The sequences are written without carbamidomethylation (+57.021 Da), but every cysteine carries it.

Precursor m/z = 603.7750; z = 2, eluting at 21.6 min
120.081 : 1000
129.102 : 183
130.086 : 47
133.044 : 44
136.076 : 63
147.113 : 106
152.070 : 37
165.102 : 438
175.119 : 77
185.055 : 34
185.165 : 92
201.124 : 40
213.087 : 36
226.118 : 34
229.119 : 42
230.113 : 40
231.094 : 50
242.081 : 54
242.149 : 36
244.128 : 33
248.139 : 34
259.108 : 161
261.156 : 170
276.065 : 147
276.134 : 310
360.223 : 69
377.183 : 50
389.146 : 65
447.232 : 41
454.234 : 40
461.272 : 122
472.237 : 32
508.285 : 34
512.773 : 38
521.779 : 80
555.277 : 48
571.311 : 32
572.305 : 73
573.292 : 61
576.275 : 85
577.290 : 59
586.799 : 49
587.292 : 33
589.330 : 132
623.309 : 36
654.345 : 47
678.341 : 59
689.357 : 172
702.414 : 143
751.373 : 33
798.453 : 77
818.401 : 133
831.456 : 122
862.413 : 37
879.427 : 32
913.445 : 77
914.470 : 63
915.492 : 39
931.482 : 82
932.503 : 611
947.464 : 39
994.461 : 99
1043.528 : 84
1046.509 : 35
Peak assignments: a1 at 133.044 | y1 at 175.119 | b2 at 276.065 | b3 at 389.146 | y4 at 447.232 | y5 at 576.275 | y6 at 689.357 | y7 at 818.401 | y8 at 931.482 | y9 at 1046.509
Putative IDs:
* CDLELETNGR, probability 90%
Intensity explained: 14%
Bonds covered: 7 of 9
Source protein: Protein-glutamine gamma-glutamyltransferase 2 (TGM2, P21980)
Organism: Homo sapiens
Order taken from the database: T7-G9

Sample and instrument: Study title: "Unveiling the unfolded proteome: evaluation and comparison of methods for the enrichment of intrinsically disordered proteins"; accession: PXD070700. Sample source (organism): Homo sapiens. enzyme=trypsin. Mass spectrometer Orbitrap Exploris 240, fragmentation HCD.